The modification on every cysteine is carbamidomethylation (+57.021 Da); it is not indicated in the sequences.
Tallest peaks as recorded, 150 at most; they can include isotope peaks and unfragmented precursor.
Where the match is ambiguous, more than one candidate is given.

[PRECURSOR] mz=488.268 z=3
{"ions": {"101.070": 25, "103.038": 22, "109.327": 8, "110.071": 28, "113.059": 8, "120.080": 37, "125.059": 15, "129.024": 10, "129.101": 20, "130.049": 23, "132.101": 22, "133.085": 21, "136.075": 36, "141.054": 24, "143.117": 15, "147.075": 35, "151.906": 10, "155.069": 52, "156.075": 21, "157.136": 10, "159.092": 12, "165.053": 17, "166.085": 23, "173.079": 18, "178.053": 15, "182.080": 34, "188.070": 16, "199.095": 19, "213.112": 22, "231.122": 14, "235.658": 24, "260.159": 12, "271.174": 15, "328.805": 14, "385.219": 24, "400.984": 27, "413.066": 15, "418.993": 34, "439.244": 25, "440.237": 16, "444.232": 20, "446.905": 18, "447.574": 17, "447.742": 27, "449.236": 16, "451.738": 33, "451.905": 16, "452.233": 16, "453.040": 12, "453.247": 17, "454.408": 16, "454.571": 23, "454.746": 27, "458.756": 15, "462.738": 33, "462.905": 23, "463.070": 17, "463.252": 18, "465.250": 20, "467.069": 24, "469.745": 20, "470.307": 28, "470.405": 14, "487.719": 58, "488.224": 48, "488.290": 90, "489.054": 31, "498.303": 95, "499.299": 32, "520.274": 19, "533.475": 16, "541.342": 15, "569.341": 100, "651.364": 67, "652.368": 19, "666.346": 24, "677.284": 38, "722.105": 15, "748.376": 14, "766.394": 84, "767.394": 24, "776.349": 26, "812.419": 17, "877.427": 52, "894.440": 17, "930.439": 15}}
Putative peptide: VREIAQDFK[Dimethyl]TDL, probability 85%
PTMs: dimethylation on K9 | Monoisotopic mass: 1461.7827 Da | Intensity explained: 31% | Bond coverage: 6 of 11 | Order not shown by the fragments: V1-E3, F8-D11
Ions assigned: y(1) (132.101), y(5) (651.364), y(6) (766.394), y(7) (894.440), b(3) (385.219), b(4) (498.303), b(5) (569.341), b(7) (812.419), b(11)^2+ (666.346), y(6)-H2O (748.376), y(7)-NH3 (877.427), b(2)-NH3^2+ (120.080), a(4) (470.307), a(5) (541.342), internal DFK[Dimethyl]T (520.274), Imm-Q (101.070), y(5) M+1 (652.368), y(6) M+1 (767.394)

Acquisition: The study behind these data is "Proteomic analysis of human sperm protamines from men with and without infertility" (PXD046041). This one is from Homo sapiens. Conditions of this sample: material: sperm; extract: acid-extracted protamines, gel bands of protamine 1 and 2. Enzymatic digestion was performed using chymotrypsin. MS instrument: Orbitrap Fusion Lumos.